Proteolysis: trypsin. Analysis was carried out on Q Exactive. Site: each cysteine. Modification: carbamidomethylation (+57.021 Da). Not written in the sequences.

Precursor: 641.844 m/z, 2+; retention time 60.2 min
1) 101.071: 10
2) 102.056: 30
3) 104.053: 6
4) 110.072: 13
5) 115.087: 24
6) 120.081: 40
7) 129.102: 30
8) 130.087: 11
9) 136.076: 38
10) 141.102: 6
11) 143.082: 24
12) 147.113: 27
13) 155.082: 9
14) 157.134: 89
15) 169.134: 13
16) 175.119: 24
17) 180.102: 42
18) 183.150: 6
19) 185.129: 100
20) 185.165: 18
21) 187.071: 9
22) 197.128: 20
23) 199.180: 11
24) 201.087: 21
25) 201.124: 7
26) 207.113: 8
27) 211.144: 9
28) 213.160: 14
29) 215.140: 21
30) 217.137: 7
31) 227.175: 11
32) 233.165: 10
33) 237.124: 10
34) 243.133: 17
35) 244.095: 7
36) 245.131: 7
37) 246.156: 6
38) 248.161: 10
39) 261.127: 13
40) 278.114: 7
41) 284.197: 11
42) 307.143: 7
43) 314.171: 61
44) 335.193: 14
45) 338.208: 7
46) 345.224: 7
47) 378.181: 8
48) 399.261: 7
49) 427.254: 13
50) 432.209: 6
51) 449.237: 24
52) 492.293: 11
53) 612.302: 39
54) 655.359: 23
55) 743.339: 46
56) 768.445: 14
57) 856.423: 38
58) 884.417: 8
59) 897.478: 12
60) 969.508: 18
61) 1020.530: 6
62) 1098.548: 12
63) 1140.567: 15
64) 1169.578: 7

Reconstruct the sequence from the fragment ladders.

The precursor appears at m/z 641.844 with charge 2+; its neutral mass is 1281.673 Da.

Here is the y series, read from the C-terminus and starting from water plus a proton (19.018):
y1 147.113: +128.095 = K
y2 248.161: +101.048 = T
y3 335.193: +87.032 = S
y4 449.237: +114.044 = N
y5 612.302: +163.065 = Y
y6 743.339: +131.037 = M
y7 856.423: +113.084 = L/I
y8 969.508: +113.085 = L/I
y9 1098.548: +129.040 = E
y10 1169.578: +71.030 = A
Last y ion to MH+: 113.10 = L/I

b series from the N-terminal end, starting value H+ (1.007):
b2 185.129: +184.122 = a gap consistent with A + L/I
b3 314.171: +129.042 = E
b4 427.254: +113.083 = L/I

The matched peptide is LAELLMYNSTK, calculated mass 1281.664 Da. Note that the steps do not separate L from I.

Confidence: confident
Peak identities: 147.113 = y1+, 248.161 = y2+, 335.193 = y3+, 449.237 = y4+, 612.302 = y5+, 743.339 = y6+, 856.423 = y7+, 969.508 = y8+, 1098.548 = y9+, 1169.578 = y10+, 185.129 = b2+, 314.171 = b3+, 427.254 = b4+, 129.102 = y1-H2O+, 130.087 = y1-NH3+, 432.209 = y4-NH3+, 157.134 = a2+, 399.261 = a4+, 199.180 = internal LL-CO, 201.087 = internal AE, 215.140 = internal EL-CO, 217.137 = internal LM-CO, 227.175 = internal LL, 243.133 = internal EL, 245.131 = internal LM, 278.114 = internal YN, 102.056 = E immonium, 104.053 = M immonium, 136.076 = Y immonium